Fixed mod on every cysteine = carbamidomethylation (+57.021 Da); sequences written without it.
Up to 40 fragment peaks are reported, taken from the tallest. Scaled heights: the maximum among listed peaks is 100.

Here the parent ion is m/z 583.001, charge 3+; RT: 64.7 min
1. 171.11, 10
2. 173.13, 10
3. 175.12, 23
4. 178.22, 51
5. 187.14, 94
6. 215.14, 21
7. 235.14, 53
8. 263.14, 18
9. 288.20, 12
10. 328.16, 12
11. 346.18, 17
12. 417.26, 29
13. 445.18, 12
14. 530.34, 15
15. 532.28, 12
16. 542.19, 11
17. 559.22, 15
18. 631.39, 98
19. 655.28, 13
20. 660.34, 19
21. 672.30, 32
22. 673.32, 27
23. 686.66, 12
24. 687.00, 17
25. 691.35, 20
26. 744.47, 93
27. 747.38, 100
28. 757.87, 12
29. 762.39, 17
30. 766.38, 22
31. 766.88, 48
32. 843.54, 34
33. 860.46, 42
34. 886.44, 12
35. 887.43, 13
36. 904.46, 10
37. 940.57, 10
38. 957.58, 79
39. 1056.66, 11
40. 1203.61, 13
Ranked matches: {"VYTVNNVNVITK[+114.0429]IR": 0.99}
Modified residues: a diglycine remnant of ubiquitin on K12 | Formula: C77H131N23O23 | Explained intensity: 55% | Neutral mass: 1745.981 Da
What each peak is: 175.12 = y1, 187.14 = internal IT-28, 215.14 = internal IT, 235.14 = a2, 263.14 = b2, 288.20 = y2, 328.16 = internal VNN, 346.18 = b3-18, 530.34 = y3, 631.39 = y4, 691.35 = b6, 744.47 = y5, 843.54 = y6, 886.44 = b8-18, 887.43 = b8-17, 904.46 = b8, 940.57 = y7-17, 957.58 = y7, 1056.66 = y8

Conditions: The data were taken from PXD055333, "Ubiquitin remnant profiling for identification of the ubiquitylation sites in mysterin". The sample under study is from Homo sapiens. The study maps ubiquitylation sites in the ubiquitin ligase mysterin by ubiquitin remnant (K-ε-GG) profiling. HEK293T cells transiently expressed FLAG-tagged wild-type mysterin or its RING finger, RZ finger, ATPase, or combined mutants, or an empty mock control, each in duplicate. Conditions of this sample: strain: HEK293T; material: cells; genotype: mysterin wild type overexpression; extract: K-ε-GG ubiquitin remnant peptide enrichment. Protease for the digest: trypsin. Mass spectrometer: Orbitrap Fusion Lumos. Fragmentation method: HCD.